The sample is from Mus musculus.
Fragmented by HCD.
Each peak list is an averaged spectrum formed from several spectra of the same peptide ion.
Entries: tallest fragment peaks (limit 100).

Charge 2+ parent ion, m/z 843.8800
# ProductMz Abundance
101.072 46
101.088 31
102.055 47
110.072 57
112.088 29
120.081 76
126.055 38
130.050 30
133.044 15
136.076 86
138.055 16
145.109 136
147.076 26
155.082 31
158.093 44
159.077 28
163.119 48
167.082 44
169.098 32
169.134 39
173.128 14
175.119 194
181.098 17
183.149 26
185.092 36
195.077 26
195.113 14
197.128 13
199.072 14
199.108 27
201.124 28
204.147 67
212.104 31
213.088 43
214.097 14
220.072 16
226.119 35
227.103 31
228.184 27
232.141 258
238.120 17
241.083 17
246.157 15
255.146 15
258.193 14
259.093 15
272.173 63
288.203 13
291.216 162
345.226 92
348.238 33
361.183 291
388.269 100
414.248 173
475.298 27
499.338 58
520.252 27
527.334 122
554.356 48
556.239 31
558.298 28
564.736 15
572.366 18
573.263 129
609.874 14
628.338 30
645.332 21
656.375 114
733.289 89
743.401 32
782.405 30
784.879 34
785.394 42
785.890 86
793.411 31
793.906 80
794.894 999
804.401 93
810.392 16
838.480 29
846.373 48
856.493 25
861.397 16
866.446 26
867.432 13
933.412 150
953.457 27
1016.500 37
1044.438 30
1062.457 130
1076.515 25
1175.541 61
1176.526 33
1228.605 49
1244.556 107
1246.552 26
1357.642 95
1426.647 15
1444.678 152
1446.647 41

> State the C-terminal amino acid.
R, arginine.

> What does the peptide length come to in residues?
Peptide length = 13 residues.

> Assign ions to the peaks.
102.055 is immonium E, 112.088 is immonium R-NH3, 133.044 is immonium C(cam), 145.109 is whole tag, 158.093 is y_1-NH3, 173.128 is int. SL-CO, 175.119 is y_1, 185.092 is int. PD-CO, 201.124 is int. SL, 204.147 is a_1, 213.088 is int. PD, 232.141 is b_1, 345.226 is b_2, 361.183 is y_3, 414.248 is b_3-H3PO4, 527.334 is b_4-H3PO4, 556.239 is y_5-NH3, 573.263 is y_5, 656.375 is b_5-H3PO4, 733.289 is y_6, 743.401 is b_6-H3PO4, 794.894 is p-H3PO4^2, 846.373 is y_7, 856.493 is b_7-H3PO4, 933.412 is y_8, 1044.438 is y_9-H2O, 1062.457 is y_9, 1175.541 is y_10, 1176.526 is y_10+i, 1228.605 is b_10-H3PO4, 1244.556 is y_11-H3PO4, 1357.642 is b_11-H3PO4

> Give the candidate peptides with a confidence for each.
[iTRAQ4plex]-SLS[Phospho]IESLC[Carbamidomethyl]PDEGR
Certainty: confident

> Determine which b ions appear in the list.
b1 and b2.